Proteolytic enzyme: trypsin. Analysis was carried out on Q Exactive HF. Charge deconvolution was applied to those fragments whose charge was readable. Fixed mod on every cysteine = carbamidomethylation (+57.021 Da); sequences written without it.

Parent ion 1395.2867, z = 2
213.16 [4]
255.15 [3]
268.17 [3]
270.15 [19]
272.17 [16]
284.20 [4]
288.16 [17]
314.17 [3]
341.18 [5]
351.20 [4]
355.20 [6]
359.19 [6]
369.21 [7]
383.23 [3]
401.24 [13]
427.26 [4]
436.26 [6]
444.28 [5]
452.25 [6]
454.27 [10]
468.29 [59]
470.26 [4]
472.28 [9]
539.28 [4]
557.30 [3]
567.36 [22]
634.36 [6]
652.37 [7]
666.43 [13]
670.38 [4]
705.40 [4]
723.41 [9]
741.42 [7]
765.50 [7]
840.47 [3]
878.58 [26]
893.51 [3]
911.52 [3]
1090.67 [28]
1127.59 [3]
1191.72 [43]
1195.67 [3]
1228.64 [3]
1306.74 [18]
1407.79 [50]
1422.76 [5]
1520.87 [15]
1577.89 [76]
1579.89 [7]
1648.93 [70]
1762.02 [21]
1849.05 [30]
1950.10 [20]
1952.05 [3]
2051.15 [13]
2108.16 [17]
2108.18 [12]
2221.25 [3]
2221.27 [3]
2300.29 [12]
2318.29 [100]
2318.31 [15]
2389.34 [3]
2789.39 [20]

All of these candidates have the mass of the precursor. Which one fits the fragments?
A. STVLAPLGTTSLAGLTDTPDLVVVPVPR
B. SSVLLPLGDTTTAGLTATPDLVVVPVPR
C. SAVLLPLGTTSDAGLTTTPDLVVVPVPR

STVLAPLGTTSLAGLTDTPDLVVVPVPR, candidate A. For the b and y ions, the match counts are 24 for A, 8 for B and 8 for C.

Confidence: very strong
Ion assignments: 272.17 (y2), 468.29 (y4), 567.36 (y5), 666.43 (y6), 765.50 (y7), 878.58 (y8), 1090.67 (y10), 1191.72 (y11), 1306.74 (y12), 1407.79 (y13), 1520.87 (y14), 1577.89 (y15), 1648.93 (y16), 1762.02 (y17), 1849.05 (y18), 1950.10 (y19), 2051.15 (y20), 2108.16 (y21), 2221.25 (y22), 2318.29 (y23), 2389.34 (y24), 288.16 (b3), 401.24 (b4), 472.28 (b5), 255.15 (y2-NH3), 2300.29 (y23-H2O), 270.15 (b3-H2O), 383.23 (b4-H2O), 454.27 (b5-H2O), 444.28 (a5), 213.16 (internal VL), 268.17 (internal PLG), 284.20 (internal VLA), 369.21 (internal PLGT), 427.26 (internal DLVV), 557.30 (internal PLGTTS)